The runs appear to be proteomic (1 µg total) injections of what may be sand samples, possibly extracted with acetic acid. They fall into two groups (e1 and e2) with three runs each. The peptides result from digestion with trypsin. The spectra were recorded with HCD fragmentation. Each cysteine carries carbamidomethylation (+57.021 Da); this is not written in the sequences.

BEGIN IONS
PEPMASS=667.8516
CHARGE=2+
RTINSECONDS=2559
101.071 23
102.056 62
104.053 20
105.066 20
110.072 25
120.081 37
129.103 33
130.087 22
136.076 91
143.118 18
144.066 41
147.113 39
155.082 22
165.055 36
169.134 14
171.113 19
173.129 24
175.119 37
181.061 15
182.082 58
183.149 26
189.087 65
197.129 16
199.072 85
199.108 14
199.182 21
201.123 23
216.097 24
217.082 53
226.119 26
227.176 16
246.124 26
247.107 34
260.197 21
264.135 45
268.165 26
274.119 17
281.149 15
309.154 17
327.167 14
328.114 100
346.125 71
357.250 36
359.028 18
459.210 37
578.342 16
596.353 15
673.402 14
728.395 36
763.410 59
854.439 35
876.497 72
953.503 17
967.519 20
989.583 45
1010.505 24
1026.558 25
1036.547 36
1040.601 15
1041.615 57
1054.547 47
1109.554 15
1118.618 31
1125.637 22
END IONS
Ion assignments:
182.082	y(1) +Y
281.149	y(2) +V
763.410	y(6)
876.497	y(7) +I
989.583	y(8) +L
1118.618	y(9) +E
217.082	b(2) +DT
346.125	b(3) +E
459.210	b(4) +L
728.395	b(6) +IR
953.503	b(8) +PQ
1054.547	b(9) +T
199.072	b(2)-H2O
328.114	b(3)-H2O
1036.547	b(9)-H2O
189.087	a(2)
1026.558	a(9)
173.129	internal TV-CO
199.182	internal LI-CO
201.123	internal TV
226.119	internal PQ
227.176	internal LI
309.154	internal PQT-H2O
327.167	internal PQT
101.071	immonium Q
102.056	immonium E
136.076	immonium Y
Rank 1: DTELIRPQTVY
Conf.: very strong, 99%
Other contenders: n/a
Formula: C59H95N15O20 | Mass error: +0.6 ppm | Explained intensity: 56% | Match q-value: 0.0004 | Neutral mass: 1333.689 Da | Order not shown by the fragments: D1-T2, P7-Q8